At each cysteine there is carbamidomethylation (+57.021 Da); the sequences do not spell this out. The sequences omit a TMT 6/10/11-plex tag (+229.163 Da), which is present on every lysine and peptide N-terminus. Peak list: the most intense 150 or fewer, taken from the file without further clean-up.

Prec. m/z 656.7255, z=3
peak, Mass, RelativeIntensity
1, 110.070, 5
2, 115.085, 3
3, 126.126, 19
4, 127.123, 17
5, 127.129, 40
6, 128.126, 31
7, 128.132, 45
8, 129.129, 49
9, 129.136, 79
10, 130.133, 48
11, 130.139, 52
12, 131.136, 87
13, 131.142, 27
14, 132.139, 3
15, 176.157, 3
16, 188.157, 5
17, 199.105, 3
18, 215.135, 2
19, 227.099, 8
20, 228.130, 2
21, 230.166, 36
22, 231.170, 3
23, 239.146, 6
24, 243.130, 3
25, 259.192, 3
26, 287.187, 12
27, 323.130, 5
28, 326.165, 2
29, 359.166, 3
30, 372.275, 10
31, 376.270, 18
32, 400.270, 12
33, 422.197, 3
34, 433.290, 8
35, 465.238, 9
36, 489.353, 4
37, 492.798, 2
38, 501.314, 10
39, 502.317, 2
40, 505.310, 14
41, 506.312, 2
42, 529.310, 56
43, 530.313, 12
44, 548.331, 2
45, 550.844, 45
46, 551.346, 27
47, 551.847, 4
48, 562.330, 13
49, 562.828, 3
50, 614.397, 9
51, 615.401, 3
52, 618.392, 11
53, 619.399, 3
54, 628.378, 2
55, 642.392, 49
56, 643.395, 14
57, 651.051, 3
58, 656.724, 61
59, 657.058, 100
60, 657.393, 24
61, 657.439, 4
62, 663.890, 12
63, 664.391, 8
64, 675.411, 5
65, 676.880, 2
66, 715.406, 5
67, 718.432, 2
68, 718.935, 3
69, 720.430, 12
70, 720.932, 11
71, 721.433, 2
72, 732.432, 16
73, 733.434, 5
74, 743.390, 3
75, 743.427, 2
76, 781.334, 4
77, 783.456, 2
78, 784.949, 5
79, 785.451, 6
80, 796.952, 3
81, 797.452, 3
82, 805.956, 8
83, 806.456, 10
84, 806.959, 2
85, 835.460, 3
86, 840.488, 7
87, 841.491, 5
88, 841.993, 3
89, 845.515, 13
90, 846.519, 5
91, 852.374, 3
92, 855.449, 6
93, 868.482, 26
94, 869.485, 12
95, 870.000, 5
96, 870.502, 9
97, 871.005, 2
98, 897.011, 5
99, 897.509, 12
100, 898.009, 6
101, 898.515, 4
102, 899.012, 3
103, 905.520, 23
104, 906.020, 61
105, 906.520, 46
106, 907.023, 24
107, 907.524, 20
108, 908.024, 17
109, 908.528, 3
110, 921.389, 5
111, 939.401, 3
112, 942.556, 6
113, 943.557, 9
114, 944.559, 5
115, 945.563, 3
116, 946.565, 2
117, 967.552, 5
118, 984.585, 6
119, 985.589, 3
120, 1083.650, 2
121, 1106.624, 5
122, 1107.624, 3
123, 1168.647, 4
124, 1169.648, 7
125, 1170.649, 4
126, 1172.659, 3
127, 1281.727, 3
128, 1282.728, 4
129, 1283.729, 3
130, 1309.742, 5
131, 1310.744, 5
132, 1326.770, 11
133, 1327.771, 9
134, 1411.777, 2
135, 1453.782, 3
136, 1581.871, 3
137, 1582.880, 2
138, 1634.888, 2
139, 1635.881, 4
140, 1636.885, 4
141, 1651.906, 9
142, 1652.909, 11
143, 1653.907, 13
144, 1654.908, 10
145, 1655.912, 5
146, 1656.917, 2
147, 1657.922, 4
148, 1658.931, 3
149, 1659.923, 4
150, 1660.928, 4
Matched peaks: y1+ at 376.27, y2+ at 505.31, y3+ at 618.39, y4+ at 732.43, y5+ at 845.52, y6++ at 501.31, y7++ at 550.84, y9+ at 1326.77, y9++ at 663.89, y10++ at 720.43, y11++ at 784.95, b1+ at 287.19, b2+ at 400.27, b3+ at 529.31, b4+ at 642.39, b6+ at 868.48, b7+ at 967.55, b8++ at 562.33, b12++ at 796.95, y4-NH3+ at 715.41, y6-NH3+ at 984.59, y6-NH3++ at 492.80, y7-NH3+ at 1083.65, y9-NH3+ at 1309.74, b8-NH3+ at 1106.62, a1+ at 259.19, a2+ at 372.28, a4+ at 614.40, a6+ at 840.49, precursor-NH3+++ at 651.05, precursor+++ at 656.72, PE-CO internal at 199.11, IE-CO internal at 215.14, PE internal at 227.10, LN internal at 228.13, IE internal at 243.13, PEV internal at 326.17, cleaved tag at 230.17, tag reporter at 126.13, tag reporter at 127.12, tag reporter at 127.13, tag reporter at 128.13, tag reporter at 128.13, tag reporter at 129.13, tag reporter at 129.14, tag reporter at 130.13, tag reporter at 130.14, tag reporter at 131.14, tag reporter at 131.14, tag reporter isotope at 132.14, cleaved tag isotope at 231.17, y2+ isotope at 506.31, b3+ isotope at 530.31, y7++ isotope at 551.35, y7++ 2nd isotope at 551.85, b8++ isotope at 562.83, a4+ isotope at 615.40, y3+ isotope at 619.40, b4+ isotope at 643.40, precursor+++ isotope at 657.06, precursor+++ 2nd isotope at 657.39, y9++ isotope at 664.39, y10++ isotope at 720.93, y10++ 2nd isotope at 721.43, y4+ isotope at 733.43, y11++ isotope at 785.45, b12++ isotope at 797.45, a6+ isotope at 841.49, y5+ isotope at 846.52, b6+ isotope at 869.49, y6-NH3+ isotope at 985.59, b8-NH3+ isotope at 1107.62, y9-NH3+ isotope at 1310.74, y9+ isotope at 1327.77
Potential peptides: {"GIEIPEVRLNLEK": "99%"}
Modifications: only the fixed ones
Formula: C83[13C]8H156N20[15N]2O25
Calculated monoisotopic mass: 1967.1821 Da
Error: -13.9 ppm
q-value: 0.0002
Protein match: Dihydrolipoyl dehydrogenase, mitochondrial (Dld, O08749)
Protein positions: 110-122
Organism: Mus musculus

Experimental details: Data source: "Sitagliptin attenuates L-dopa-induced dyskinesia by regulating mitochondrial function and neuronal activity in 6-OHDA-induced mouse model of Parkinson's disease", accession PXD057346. Organism: Mus musculus. Conditions of this sample: run type: fraction series; material: striatum; mixed conditions: vehicle + L-dopa and sitagliptin + L-dopa; fraction: fraction 11. Proteins were digested with trypsin. Spectra were recorded on Orbitrap Exploris 240 using HCD fragmentation.